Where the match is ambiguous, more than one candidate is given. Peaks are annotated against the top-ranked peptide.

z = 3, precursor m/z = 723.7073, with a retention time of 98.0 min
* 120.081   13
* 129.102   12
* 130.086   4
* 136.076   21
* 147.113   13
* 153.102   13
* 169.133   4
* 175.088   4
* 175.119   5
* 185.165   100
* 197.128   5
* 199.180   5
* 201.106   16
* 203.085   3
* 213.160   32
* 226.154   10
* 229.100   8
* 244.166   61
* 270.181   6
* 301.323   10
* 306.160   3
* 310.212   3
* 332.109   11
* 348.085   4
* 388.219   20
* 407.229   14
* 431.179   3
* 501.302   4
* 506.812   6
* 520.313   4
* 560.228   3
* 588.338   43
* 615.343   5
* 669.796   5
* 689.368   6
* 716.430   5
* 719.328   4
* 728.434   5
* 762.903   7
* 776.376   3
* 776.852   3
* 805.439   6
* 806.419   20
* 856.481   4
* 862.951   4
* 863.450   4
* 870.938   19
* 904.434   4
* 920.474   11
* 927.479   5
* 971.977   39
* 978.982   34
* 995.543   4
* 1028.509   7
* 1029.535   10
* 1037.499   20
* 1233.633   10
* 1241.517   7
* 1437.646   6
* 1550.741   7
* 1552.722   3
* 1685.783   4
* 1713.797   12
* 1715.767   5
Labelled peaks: y1 +K (147.113), y2 +P (244.166), y3 +Y (407.229), y4 +L (520.313), y6 +PV (716.430), y13++ (805.439), y14++ +D (862.951), y15++ +E (927.479), y16++ +C (978.982), y17++ +V (1028.509), b2 +LV (213.160), b13 (1550.741), y1-H2O (129.102), y1-NH3 (130.086), y2-H2O (226.154), a2 (185.165), int. PV-CO (169.133), int. VC-CO (175.088), int. PV (197.128), int. VC (203.085), int. PVL (310.212), int. CED (348.085), imm F (120.081), imm Y (136.076), y14++ iso1 (863.450)
Possible identities:
1. LVCEDVNVDRFYPVLYPK: very strong, 99%
Elemental formula: C101H153N23O28S
Precursor error: +1.1 ppm
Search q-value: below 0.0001
Source protein: Rap1 GTPase-activating protein 1 (Rap1gap, A2ALS5)
Residues: 159-176
Taxon: Mus musculus
Order not fixed by the main ion series: V6-Y12

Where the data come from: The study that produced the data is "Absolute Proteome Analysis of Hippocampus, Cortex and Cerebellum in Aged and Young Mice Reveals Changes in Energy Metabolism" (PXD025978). The sample analysed here came from Mus musculus. Conditions of this sample: strain: C57BL/10J; extract: SDS lysate, MED FASP LysC and trypsin digest. Proteins were proteolysed with trypsin. Instrument: Q Exactive HF; fragmentation: HCD.